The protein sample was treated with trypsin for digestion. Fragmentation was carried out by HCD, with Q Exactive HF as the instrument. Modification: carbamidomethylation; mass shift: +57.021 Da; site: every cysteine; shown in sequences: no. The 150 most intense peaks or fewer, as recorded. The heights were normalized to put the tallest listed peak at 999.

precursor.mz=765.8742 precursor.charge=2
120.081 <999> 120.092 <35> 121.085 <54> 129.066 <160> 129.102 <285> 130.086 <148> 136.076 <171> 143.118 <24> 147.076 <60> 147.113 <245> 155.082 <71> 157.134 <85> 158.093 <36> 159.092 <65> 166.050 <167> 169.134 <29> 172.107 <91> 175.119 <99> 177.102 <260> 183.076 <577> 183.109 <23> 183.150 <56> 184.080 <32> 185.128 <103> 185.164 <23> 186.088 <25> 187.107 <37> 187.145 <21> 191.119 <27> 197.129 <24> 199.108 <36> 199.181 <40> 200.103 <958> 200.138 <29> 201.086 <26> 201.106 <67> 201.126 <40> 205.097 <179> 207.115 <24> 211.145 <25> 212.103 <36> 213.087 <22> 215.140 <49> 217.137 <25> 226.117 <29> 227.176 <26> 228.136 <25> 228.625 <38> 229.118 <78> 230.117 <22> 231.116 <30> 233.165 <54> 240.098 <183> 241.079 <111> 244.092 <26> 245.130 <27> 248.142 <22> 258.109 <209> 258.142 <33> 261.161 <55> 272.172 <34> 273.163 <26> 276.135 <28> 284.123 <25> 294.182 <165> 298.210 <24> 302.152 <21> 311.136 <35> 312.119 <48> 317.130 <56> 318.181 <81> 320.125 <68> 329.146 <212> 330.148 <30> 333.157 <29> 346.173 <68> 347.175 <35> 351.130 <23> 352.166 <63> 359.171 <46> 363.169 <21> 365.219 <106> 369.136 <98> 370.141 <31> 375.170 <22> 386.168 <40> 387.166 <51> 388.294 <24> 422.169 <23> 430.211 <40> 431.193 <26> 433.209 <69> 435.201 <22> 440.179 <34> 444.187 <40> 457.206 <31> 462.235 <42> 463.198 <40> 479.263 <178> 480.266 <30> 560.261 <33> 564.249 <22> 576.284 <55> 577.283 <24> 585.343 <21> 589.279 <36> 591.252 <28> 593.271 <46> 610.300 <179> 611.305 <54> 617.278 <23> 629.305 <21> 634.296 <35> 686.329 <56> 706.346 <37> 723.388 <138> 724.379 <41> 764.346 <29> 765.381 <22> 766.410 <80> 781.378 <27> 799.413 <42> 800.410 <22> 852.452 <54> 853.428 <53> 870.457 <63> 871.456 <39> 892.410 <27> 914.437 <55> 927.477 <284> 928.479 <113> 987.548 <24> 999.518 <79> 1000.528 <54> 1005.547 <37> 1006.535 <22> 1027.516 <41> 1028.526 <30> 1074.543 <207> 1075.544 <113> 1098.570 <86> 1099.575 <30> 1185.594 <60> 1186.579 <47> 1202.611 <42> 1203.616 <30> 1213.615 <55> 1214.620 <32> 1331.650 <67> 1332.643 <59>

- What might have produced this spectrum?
  1. AQEQFGFLMNAFK (99%)

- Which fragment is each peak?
  immonium F at 120.081, immonium F iso1 at 121.085, y1-H2O at 129.102, y1-NH3 at 130.086, y1 at 147.113, internal NA-CO at 158.093, a2 at 172.107, internal FG-CO at 177.102, b2-NH3 at 183.076, b2-NH3 iso1 at 184.080, internal NA at 186.088, b2 at 200.103, b2 iso1 at 201.106, internal FG at 205.097, internal FL-CO at 233.165, internal QE-H2O at 240.098, internal QF-CO at 248.142, internal QE at 258.109, internal FL at 261.161, internal QF at 276.135, y2 at 294.182, b3-H2O at 311.136, b3-NH3 at 312.119, internal MNA at 317.130, internal GFL at 318.181, b3 at 329.146, b3 iso1 at 330.148, internal QFG at 333.157, internal FGF at 352.166, y3 at 365.219, internal QEQ at 386.168, internal LMNA at 430.211, b4-NH3 at 440.179, b4 at 457.206, y4-NH3 at 462.235, y4 at 479.263, y4 iso1 at 480.266, y5-NH3 at 593.271, y5 at 610.300, y5 iso1 at 611.305, y6 at 723.388, y7-NH3 at 853.428, y7 at 870.457, y7 iso1 at 871.456, y8 at 927.477, y8 iso1 at 928.479, y9 at 1074.543, y9 iso1 at 1075.544, y10 at 1202.611, y10 iso1 at 1203.616, y11 at 1331.650, y11 iso1 at 1332.643

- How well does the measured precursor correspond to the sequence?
  With a calculated m/z of 765.8741, the error comes to +0.1 ppm.

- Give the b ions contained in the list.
  b2, b3 and b4.

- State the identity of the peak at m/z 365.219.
  For m/z 365.219, the assignment is y3: the last 3 residues (AFK), charge 1+.

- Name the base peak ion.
  The annotation at m/z 120.081 is immonium F, which stands for the immonium ion of phenylalanine.